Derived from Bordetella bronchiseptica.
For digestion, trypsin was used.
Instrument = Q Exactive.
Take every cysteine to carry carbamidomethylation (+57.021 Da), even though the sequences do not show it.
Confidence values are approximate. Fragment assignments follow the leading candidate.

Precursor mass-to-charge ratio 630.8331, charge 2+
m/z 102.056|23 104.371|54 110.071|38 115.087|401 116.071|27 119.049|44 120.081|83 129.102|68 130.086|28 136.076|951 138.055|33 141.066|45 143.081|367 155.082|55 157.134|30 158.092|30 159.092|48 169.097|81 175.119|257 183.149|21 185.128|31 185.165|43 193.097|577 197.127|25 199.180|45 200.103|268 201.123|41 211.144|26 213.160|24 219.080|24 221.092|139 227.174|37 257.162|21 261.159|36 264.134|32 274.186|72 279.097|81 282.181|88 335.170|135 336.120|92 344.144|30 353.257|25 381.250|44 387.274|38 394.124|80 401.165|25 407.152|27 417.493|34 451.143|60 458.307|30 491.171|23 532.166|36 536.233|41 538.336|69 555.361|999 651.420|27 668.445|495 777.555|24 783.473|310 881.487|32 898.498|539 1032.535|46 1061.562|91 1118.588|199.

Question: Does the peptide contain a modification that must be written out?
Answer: No, none to report.

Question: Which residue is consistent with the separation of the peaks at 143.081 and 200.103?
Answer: Gap: 57.022 | Match: glycine (G) | Residue mass: 57.021

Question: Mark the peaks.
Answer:
y1 +R	175.119
y2 +V	274.186
y3 +L	387.274
y4 +A	458.307
y5 +P	555.361
y6 +L	668.445
y7 +D	783.473
y8 +D	898.498
y9 +Y	1061.562
y10 +G	1118.588
b2 +AA	143.081
b3 +G	200.103
y1-NH3	158.092
y2-NH3	257.162
y5-NH3	538.336
y6-NH3	651.420
a2	115.087
int AL-CO	157.134
int PA	169.097
int LP-CO	183.149
int AL	185.128
int LV-CO	185.165
int GY-CO	193.097
int LP	211.144
int LV	213.160
int GY	221.092
int YD	279.097
int LPA	282.181
int GYD	336.120
int DDL	344.144
int PALV	381.250
int YDD	394.124
int GYDD	451.143
imm Y	136.076

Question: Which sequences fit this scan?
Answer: AAGYDDLPALVR
ID confidence: 0.99
Could also be: -

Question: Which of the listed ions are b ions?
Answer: b2 and b3.

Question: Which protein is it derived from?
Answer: UDP-N-acetylmuramate--L-alanyl-gamma-D-glutamyl-meso-2,6-diaminoheptandioate ligase (mpl, A0ABR4RHU3), residues 410 to 421.